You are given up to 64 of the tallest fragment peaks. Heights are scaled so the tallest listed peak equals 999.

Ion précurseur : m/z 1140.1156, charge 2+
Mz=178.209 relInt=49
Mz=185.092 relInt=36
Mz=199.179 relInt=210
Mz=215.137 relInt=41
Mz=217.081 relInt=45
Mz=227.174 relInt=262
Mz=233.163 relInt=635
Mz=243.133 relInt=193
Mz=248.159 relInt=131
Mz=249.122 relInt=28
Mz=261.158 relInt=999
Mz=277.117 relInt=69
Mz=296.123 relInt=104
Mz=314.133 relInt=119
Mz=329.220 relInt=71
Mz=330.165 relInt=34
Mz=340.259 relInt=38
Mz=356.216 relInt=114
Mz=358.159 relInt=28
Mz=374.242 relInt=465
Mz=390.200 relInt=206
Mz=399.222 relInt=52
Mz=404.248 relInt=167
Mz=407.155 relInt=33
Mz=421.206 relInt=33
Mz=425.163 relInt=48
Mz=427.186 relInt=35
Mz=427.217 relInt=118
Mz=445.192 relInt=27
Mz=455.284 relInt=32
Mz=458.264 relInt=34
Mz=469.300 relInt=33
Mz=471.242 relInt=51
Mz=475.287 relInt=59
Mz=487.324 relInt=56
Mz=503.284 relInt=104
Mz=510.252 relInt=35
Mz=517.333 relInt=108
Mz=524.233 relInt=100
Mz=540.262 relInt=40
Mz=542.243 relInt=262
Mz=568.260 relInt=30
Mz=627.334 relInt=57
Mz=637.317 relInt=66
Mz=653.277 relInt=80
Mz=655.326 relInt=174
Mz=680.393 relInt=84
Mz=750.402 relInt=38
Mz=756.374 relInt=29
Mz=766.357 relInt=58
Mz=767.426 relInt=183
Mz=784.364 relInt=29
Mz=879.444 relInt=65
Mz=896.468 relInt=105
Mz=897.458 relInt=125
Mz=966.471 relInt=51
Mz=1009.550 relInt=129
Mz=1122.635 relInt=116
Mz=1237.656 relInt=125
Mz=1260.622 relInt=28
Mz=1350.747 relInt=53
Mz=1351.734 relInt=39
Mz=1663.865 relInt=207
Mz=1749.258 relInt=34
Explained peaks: y2 +TK = 248.159; y4 +GV = 404.248; y5 +L = 517.333; y6 +Y = 680.393; y7 +S = 767.426; y8 +E = 896.468; y9 +L = 1009.550; y10 +I = 1122.635; y11 +D = 1237.656; y12 +I = 1350.747; y15 +PSE = 1663.865; b2 +FI = 261.158; b3 +I = 374.242; b4 +L = 487.324; y3-H2O = 329.220; y7-NH3 = 750.402; y8-NH3 = 879.444; a2 = 233.163; int PS = 185.092; int II-CO = 199.179; int LE-CO = 215.137; int SE = 217.081; int II = 227.174; int LE = 243.133; int EPS-H2O = 296.123; int EPS = 314.133; int SEI = 330.165; int IIL = 340.259; int ILE = 356.216; int EID = 358.159; int SYLG = 421.206; int LEPS = 427.217; int SEID = 445.192; int IDIL = 455.284; int IILE = 469.300; int EIDI = 471.242; int PSEID = 542.243; int PSEIDI = 655.326
Ranking:
* FIILEPSEIDILESYLGVTK, secure, 99%
Precursor error: -8.0 ppm
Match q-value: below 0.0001
Protein match: Cyclic nucleotide-binding protein (Fjoh_0028, A5FP05)
Stretches of unproven order: F1-I2, P6-E8, G17-V18, T19-K20

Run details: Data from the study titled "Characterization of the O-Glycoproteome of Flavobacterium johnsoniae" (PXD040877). Species of origin: Flavobacterium johnsoniae UW101. Protease for the digest: trypsin. Spectra from Orbitrap Fusion Lumos.